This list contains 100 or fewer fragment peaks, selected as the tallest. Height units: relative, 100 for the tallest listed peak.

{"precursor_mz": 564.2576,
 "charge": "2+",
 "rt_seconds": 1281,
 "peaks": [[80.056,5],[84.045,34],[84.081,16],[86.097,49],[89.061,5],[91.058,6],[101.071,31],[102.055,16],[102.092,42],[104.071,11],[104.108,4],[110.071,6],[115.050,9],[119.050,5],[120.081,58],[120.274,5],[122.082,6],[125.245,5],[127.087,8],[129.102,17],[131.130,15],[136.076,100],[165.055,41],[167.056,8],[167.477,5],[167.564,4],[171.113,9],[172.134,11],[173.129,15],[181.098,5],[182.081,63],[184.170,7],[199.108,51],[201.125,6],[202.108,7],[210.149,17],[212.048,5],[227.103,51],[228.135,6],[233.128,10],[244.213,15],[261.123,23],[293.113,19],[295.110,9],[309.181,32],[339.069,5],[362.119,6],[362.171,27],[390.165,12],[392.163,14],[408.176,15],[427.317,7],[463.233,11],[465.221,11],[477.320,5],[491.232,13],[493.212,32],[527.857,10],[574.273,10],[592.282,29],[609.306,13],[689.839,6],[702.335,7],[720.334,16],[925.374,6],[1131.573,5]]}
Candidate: TPYMVQPEY
Certainty: 0.99
Modified residues: none | Elemental formula: C52H74N10O16S | Precursor mass error: +0.1 ppm | Share of listed intensity explained: 44% | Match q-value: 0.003 | Protein: LIM domain-binding protein 2 (LDB2, O43679) | Protein's organism: Homo sapiens | Measured neutral mass: 1126.501 Da
Peaks accounted for:
84.045 imm(E-H2O)
101.071 imm(Q)
102.055 imm(E)
136.076 imm(Y)
171.113 a2+
181.098 b2-H2O+
182.081 y1+
199.108 b2+
293.113 y2-H2O+
362.171 b3+
390.165 y3-H2O+
392.163 int PYM
408.176 y3+
491.232 int PYMV
493.212 b4+
574.273 b5-H2O+
592.282 b5+
720.334 b6+

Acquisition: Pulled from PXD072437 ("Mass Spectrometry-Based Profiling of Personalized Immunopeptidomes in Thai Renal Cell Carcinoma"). Sample: Homo sapiens. Experimental condition: material: kidney tumour tissue; clinical group: renal cell carcinoma; extract: HLA class I immunopeptides (W6/32 immunoprecipitation); fraction: 2. Which protease was used? None; the peptides were measured undigested. The measurements were made on Q Exactive HF.